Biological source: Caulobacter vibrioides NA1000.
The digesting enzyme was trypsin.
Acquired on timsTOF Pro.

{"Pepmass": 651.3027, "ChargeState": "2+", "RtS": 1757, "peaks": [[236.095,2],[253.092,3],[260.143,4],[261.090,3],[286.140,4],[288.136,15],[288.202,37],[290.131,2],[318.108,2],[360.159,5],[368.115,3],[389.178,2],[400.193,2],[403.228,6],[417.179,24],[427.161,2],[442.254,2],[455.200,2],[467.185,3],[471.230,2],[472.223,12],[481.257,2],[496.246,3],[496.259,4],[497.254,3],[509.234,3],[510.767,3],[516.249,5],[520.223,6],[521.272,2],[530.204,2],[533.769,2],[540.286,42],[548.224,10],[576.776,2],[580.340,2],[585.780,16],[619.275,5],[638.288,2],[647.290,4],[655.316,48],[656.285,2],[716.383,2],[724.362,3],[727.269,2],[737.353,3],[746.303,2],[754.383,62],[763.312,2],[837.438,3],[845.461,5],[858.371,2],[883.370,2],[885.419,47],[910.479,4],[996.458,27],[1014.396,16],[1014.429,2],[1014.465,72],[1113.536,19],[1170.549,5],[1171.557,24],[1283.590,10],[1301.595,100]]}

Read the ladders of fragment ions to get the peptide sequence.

The 2+ precursor at m/z 651.3027 corresponds to a neutral mass of 1300.591 Da.

Reading from the C-terminal end, the y series starts at water plus a proton (19.018):
y2 288.202: +269.184 = a gap (could be L/I + R, in either order)
y3 403.228: +115.026 = D
y4 540.286: +137.058 = H
y5 655.316: +115.030 = D
y6 754.383: +99.067 = V
y7 885.419: +131.036 = M
y8 1014.465: +129.046 = E
y9 1113.536: +99.071 = V
y10 1170.549: +57.013 = G
From the last y ion to the intact peptide (MH+): 131.05 = M

b-ion ladder, read starting at the N-terminus, from a single proton (1.007):
b 288.136: +287.129 = a gap (could be M + R, or T + W, in either order)
b 417.179: +129.043 = E
b 548.224: +131.045 = M
b 647.290: +99.066 = V
b 1014.396: +367.106 = a stretch of undetermined residues
Spacing between the final b ion and MH+ minus water: 269.19 = a gap (could be L/I + R, in either order)

These singly charged ions give only part of the sequence: MGVEMVDHD(269.184 Da).

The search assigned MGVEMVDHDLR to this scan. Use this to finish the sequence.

269.184 = LR (calculated 269.185)
Its calculated mass is 1300.590 Da, and the precursor gives 1300.591.

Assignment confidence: secure, 99%
Peak identities: 288.202 = y2, 403.228 = y3, 540.286 = y4, 655.316 = y5, 754.383 = y6, 885.419 = y7, 1014.465 = y8, 1113.536 = y9, 1170.549 = y10, 585.780 = y10^2, 288.136 = b3, 417.179 = b4, 548.224 = b5, 647.290 = b6, 1014.396 = b9, 638.288 = y5-NH3, 737.353 = y6-NH3, 996.458 = y8-H2O, 576.776 = y10-H2O^2, 530.204 = b5-H2O, 260.143 = a3, 520.223 = a5, 1301.595 = parent, 253.092 = DH internal, 261.090 = EM internal, 286.140 = GVE internal, 360.159 = VEM internal, 467.185 = VDHD internal